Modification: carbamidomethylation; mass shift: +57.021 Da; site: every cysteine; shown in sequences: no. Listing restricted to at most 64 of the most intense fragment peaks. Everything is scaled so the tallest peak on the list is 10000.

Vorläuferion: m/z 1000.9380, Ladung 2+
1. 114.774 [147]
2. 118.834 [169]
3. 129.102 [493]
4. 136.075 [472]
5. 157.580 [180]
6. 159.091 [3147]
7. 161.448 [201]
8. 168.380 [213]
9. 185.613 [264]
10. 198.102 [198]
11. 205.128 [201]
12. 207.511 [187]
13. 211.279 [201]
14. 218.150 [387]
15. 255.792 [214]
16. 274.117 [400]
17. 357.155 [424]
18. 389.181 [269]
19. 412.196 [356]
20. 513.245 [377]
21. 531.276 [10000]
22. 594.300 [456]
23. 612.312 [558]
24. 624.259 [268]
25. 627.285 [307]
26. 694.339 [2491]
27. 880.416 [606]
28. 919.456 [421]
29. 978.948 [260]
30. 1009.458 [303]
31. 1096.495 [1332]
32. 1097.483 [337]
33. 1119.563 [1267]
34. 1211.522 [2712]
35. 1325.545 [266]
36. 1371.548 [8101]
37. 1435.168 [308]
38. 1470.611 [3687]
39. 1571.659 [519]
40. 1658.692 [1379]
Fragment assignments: 218.15 is y2 +AK, 531.28 is y5 +PSE, 694.34 is y6 +Y, 880.42 is y7 +W, 1009.46 is y8 +E, 1096.50 is y9 +S, 1211.52 is y10 +D, 1371.55 is y11 +C, 1571.66 is y13 +TV, 1658.69 is y14 +S, 1470.61 is b12, 412.20 is b4-H2O, 513.25 is b5-H2O, 612.31 is b6-H2O, 129.10 is a2, 274.12 is internal WS, 136.08 is immonium Y, 159.09 is immonium W
Top hit: GVWSTVCDSEWYPSEAK (confident, 99%)
Mods: only the fixed ones
Calculated monoisotopic mass: 1999.8622 Da
Matched intensity: 85%
Cleavages seen: 10 of 16
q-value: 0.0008
Order taken from the database: G1-W3, T5-V6, P13-E15, A16-K17

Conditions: Origin (species): Mus musculus. The study identifies proteins interacting with the coinhibitory receptor PD-1 in primary mouse CD4+ effector T cells by affinity purification of endogenously Twin-Strep-tagged PD-1 followed by mass spectrometry. Cells from PD-1-OST knock-in mice and from wild-type control mice were left unstimulated or treated with pervanadate for 2, 5 or 15 min, in three independent biological replicates. The digest was prepared with trypsin. Measurements were performed with Orbitrap Fusion Lumos as the instrument. These are deconvoluted peaks, so an ion of higher charge, the precursor included, can appear at its 1+ m/z.